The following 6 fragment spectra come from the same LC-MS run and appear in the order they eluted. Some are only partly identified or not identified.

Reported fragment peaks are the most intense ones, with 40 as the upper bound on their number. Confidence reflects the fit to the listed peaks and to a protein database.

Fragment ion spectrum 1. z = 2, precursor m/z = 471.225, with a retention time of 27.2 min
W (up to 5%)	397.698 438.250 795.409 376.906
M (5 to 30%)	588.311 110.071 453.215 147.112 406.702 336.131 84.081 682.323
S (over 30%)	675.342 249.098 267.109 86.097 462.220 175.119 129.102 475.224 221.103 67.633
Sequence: EHSLGQDR - about even or EHSIGQDR - about even
I/L variants: identical fragment masses.
Matched peaks for the first candidate: 175.12 [y1+], 475.22 [y4+], 588.31 [y5+], 675.34 [y6+], 406.70 [y7++], 267.11 [b2+], 397.70 [y7-H2O++], 249.10 [b2-H2O+], 336.13 [b3-H2O+], 462.22 [p-H2O++], 86.10 [imm L/I], 110.07 [imm H]

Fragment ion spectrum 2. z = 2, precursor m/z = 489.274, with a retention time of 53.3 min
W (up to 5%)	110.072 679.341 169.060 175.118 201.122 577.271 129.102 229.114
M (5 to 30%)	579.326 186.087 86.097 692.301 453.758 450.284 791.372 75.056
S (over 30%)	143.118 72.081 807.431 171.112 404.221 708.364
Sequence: AVVEEFRK - highly likely
Order not shown by the fragments: F6-K8
Matched peaks: 450.28 [y3+], 579.33 [y4+], 708.36 [y5+], 807.43 [y6+], 404.22 [y6++], 453.76 [y7++], 171.11 [b2+], 129.10 [y1-H2O+], 143.12 [a2+], 72.08 [imm V]

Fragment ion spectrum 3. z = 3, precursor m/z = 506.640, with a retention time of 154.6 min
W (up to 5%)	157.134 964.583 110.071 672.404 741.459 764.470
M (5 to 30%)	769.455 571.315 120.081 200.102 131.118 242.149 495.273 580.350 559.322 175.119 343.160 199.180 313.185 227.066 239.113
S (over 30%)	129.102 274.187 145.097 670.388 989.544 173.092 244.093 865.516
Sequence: LQAQLVTALGTFKK - highly likely
Order not shown by the fragments: L1-Q2, Q4-L5, A8-L9, G10-K14
Matched peaks: 580.35 [y5+], 764.47 [y7+], 865.52 [y8+], 964.58 [y9+], 242.15 [b2+], 313.19 [b3+], 129.10 [y1-H2O+], 120.08 [imm F]

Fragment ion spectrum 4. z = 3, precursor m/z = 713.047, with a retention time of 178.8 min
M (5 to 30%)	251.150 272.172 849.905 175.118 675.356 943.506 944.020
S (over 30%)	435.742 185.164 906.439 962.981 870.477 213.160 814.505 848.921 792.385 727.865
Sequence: unassigned

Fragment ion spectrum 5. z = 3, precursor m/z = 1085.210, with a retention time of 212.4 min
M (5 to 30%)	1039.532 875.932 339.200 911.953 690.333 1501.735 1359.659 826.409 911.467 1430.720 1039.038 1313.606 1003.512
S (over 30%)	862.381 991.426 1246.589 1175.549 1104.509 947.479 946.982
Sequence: unknown
Some peaks fit a peptide that may have been co-isolated: IKSYHDYGTFTPLQVAAIAALEGDQQC[Carbamidomethyl]VR (3+), giving 690.33 [y5+], 862.38 [y7+], 991.43 [y8+], 1104.51 [y9+], 1175.55 [y10+], 1246.59 [y11+], 1501.74 [y14+]

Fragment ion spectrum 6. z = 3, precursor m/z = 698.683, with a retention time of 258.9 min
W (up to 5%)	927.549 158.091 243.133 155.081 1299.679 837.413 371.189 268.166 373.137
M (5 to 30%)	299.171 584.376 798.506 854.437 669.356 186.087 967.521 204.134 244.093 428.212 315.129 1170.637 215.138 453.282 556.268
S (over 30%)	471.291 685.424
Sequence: unknown

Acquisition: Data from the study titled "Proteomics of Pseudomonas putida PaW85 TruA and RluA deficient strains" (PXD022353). Taxonomy: Pseudomonas putida KT2440. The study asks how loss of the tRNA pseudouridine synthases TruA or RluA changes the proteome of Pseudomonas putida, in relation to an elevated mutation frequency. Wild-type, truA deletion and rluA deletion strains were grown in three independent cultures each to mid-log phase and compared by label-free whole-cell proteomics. Conditions of this sample: strain: PaW85 (KT2440 isogenic); material: whole cells; genotype: rluA deletion; medium: M9 glucose + casamino acids; time: mid-log phase. The proteins underwent trypsin digestion. Mass spectrometer: LTQ Orbitrap XL.